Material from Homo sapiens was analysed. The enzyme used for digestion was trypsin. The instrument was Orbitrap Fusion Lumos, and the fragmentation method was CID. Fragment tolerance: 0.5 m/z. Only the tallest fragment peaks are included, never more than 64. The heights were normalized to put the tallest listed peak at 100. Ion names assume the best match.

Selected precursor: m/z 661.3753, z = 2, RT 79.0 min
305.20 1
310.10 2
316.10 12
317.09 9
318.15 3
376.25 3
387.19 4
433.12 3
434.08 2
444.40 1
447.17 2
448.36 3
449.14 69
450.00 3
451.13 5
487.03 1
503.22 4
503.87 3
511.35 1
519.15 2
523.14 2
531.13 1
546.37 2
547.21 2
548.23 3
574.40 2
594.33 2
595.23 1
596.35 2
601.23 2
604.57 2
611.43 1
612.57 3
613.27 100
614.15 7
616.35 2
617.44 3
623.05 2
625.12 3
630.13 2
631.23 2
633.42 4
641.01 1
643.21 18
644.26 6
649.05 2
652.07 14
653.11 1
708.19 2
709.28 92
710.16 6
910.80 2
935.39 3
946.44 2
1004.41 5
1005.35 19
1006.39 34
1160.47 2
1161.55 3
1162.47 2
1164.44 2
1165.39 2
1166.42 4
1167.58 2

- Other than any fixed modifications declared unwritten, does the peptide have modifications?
  Modified: yes (a TMTpro tag on the N-terminus).

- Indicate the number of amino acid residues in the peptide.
  It contains 9 residues.

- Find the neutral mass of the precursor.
  Using (m/z − 1.00728) × 2, the mass is 1320.736 Da.

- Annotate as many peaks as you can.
    387.19 y(3)+
  613.27 y(5)+
  946.44 y(8)+
  376.25 b(1)+
  709.28 b(4)+
  935.39 b(6)+
  652.07 precursor-H2O++
  614.15 y(5)+ isotope
  710.16 b(4)+ isotope

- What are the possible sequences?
    [TMTpro]-AFADPEVLR, probability 95%

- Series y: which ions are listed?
  y3, y5 and y8.